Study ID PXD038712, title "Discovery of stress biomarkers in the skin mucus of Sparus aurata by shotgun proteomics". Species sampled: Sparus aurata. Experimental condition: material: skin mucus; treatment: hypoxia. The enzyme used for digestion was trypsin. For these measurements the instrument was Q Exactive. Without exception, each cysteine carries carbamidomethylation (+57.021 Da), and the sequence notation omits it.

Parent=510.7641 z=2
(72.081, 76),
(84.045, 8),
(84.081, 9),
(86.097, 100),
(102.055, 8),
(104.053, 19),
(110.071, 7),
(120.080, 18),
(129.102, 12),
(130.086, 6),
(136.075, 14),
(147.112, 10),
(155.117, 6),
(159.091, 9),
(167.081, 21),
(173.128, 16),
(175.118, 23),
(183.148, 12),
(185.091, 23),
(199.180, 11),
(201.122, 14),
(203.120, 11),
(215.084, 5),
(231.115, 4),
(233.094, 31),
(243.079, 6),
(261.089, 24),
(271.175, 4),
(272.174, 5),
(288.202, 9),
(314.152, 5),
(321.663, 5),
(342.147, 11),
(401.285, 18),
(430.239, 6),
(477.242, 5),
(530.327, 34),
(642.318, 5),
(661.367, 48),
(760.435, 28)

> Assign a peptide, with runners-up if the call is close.
EMVMELIR (99%)

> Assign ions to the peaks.
72.08 imm(V), 84.05 imm(E-H2O), 86.10 imm(L/I), 102.06 a1, 104.05 imm(M), 175.12 y1, 203.12 MV-CO internal, 231.12 MV internal, 233.09 a2, 243.08 b2-H2O, 261.09 b2, 271.18 y2-NH3, 288.20 y2, 342.15 b3-H2O, 401.29 y3, 530.33 y4, 661.37 y5, 760.44 y6